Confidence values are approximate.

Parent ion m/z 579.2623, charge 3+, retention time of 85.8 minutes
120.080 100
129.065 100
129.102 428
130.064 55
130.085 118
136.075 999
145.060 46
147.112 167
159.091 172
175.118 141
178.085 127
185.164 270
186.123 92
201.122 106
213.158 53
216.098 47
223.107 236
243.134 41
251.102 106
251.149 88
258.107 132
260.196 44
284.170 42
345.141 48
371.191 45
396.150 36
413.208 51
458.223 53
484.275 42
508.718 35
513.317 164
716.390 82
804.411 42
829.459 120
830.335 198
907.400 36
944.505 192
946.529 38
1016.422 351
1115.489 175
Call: YSGAELVWC[+57.0215]QEEHK
Probability: 99%
Monoisotopic mass: 1734.7672 Da
Mass error: -1.2 ppm
Intensity explained: 72%
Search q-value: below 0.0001
Protein match: 2-oxoglutarate dehydrogenase-like, mitochondrial (Ogdhl, E9Q7L0)
Precursor neutral mass: 1734.765 Da
Residues whose order the peaks leave open: Y1-S2, G3-L6, C9-E11
Peaks accounted for: 129.065 GA internal, 129.102 y1-18, 130.085 y1-17, 136.075 Imm-Y, 145.060 SG internal, 147.112 y1, 159.091 Imm-W, 185.164 LV-28 internal, 213.158 LV internal, 216.098 SGA internal, 223.107 a2, 243.134 EL internal, 251.102 b2, 258.107 QE internal, 284.170 y2, 345.141 SGAE internal, 371.191 GAEL internal, 396.150 EEH internal, 413.208 y3, 508.718 y7(2+), 830.335 y6, 1016.422 y7, 1115.489 y8

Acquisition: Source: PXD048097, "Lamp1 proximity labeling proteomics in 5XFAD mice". Organism: Mus musculus. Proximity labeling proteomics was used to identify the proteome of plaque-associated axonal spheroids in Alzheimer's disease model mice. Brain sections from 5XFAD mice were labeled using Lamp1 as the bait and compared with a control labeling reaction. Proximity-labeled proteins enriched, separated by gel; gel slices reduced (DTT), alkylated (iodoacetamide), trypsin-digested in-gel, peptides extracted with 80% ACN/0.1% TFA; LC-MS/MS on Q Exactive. enzyme=trypsin. Instrument: Q Exactive, HCD.